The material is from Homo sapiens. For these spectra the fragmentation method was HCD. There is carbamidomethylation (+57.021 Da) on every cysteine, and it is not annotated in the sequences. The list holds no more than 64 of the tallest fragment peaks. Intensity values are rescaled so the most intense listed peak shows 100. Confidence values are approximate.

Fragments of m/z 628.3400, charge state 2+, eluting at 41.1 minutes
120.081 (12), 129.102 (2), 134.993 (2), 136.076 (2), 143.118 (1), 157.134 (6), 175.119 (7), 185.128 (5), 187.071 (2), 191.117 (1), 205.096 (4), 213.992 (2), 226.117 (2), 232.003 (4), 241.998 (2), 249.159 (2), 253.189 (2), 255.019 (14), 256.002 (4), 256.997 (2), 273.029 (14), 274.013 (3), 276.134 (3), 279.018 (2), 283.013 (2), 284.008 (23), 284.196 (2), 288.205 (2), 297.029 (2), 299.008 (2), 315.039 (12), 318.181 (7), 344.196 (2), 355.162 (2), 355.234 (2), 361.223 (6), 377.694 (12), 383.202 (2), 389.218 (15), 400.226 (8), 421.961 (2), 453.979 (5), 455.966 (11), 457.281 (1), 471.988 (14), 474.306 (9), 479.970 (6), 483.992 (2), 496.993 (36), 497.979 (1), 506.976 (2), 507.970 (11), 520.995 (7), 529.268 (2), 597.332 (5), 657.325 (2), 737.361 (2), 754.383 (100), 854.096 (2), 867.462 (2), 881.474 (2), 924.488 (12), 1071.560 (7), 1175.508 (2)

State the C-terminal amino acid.
R = arginine.

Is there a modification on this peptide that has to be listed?
No modification to report.

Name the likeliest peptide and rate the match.
LAFGIPQEPQR
Estimated probability: 0.90

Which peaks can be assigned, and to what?
120.081 [immonium F], 157.134 [a(2)], 175.119 [y(1)], 185.128 [b(2)], 205.096 [int. FG], 226.117 [int. PQ], 276.134 [int. AFG], 318.181 [int. FGI], 355.162 [int. PQE], 361.223 [a(4)], 377.694 [y(6)++], 383.202 [y(3)-NH3], 389.218 [b(4)], 400.226 [y(3)], 529.268 [y(4)], 657.325 [y(5)], 737.361 [y(6)-NH3], 754.383 [y(6)], 867.462 [y(7)], 924.488 [y(8)], 1071.560 [y(9)]